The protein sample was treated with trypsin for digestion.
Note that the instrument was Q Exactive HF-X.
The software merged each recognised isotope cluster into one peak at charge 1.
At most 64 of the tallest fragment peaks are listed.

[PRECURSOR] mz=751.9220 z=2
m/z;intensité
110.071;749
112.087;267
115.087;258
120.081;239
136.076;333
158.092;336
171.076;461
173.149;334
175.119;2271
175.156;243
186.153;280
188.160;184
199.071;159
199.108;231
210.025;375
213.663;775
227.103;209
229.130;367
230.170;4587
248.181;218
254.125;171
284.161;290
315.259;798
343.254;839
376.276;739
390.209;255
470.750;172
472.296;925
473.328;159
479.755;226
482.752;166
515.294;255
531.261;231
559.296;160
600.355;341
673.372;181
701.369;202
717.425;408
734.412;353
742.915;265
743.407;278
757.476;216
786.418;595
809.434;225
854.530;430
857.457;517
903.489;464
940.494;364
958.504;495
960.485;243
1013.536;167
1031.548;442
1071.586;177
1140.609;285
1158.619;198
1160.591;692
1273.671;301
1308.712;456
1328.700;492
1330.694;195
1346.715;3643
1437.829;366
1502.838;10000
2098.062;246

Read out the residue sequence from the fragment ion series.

Neutral mass 1501.829 Da (precursor m/z 751.9220, 2+).

y series, read from the C-terminus, starting from water plus a proton (19.018):
y1 175.119: +156.101 = R
y ion 717.425: +542.306 = an unassigned stretch
y ion 903.489: +186.064 = tentatively W, or A + D, or E + G, order unknown
y ion 1031.548: +128.059 = Q
y ion 1160.591: +129.043 = E
From the final y ion to the full peptide (MH+): 342.25 = L/I with the terminal +229.16

b ladder (N-terminus first), start = proton (1.007):
b1 343.254: +342.247 = L/I with the terminal +229.16
b2 472.296: +129.042 = E
b3 600.355: +128.059 = Q
b ion 786.418: +186.063 = tentatively W, or A + D, or E + G, order unknown
b ion 857.457: +71.039 = A
b ion 958.504: +101.047 = T
b ion 1071.586: +113.082 = L/I
b ion 1158.619: +87.033 = S
How far from the last b ion to MH+ minus water? 326.21 = an unassigned stretch

Joining the ladders at b 1158.619 and y 175.119: 170.11 = tentatively A + V, or G + L/I, order unknown

Reading, N- to C-terminus: [TMT6plex]-LEQ<186.063>ATLS<170.11>R (unresolved stretches are given as masses). Any L could be I.

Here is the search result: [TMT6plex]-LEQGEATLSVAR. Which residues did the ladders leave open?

186.063 Da is GE, whose residues add up to 186.064.
170.11 Da is VA, whose residues add up to 170.106.
The peptide's calculated mass is 1501.830 Da.

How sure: very strong
Peak identities: prec at 1502.838; whole tag at 230.170; y1 at 175.119; b2 at 472.296; b1 at 343.254; a1 at 315.259; y11 at 1160.591; b5 at 786.418; b6 at 857.457; b7 at 958.504; y9 at 903.489; y10 at 1031.548; y7 at 717.425; y2-NH3 at 229.130; b7-H2O at 940.494; b3 at 600.355; y1-NH3 at 158.092; b9-H2O at 1140.609; prec-NH3++ at 743.407; R-NH3 immonium at 112.087; prec-H2O++ at 742.915; b9 at 1158.619; b8 at 1071.586; y10-H2O at 1013.536